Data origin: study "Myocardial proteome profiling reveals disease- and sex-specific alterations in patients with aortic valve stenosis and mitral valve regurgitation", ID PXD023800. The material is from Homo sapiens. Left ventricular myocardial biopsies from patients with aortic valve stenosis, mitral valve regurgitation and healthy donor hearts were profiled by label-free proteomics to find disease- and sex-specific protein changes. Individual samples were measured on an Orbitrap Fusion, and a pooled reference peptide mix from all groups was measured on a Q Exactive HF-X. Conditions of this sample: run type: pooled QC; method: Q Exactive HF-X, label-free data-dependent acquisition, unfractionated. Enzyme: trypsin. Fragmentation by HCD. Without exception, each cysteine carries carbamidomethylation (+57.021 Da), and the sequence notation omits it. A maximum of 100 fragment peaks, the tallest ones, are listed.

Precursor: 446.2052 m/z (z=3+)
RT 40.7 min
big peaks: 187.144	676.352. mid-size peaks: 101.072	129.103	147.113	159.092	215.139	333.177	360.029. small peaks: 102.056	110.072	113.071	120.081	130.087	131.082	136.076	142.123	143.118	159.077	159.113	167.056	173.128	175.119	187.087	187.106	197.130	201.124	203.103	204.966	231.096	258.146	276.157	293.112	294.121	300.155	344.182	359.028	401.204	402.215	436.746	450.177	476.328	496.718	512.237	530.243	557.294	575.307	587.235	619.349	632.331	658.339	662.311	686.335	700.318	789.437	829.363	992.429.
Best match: ASSVYEIHCDR, 0.90
Mods: only the fixed ones
Monoisotopic mass: 1335.5877 Da
Precursor error: +4.5 ppm
Explained intensity: 9%
Bonds covered: 7 of 10
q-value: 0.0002
Source protein: Obscurin (OBSCN, Q5VST9)
Protein's organism: Homo sapiens
Order not fixed by the main ion series: A1-S2, S3-V4, C9-D10
Interpreted peaks: {"y1": 175.119, "y3": 450.177, "y4": 587.235, "y4 2+": 294.121, "y5": 700.318, "y6": 829.363, "y7": 992.429, "y7 2+": 496.718, "b2": 159.077, "a2": 131.082, "imm(E)": 102.056, "imm(H)": 110.072, "imm(Y)": 136.076}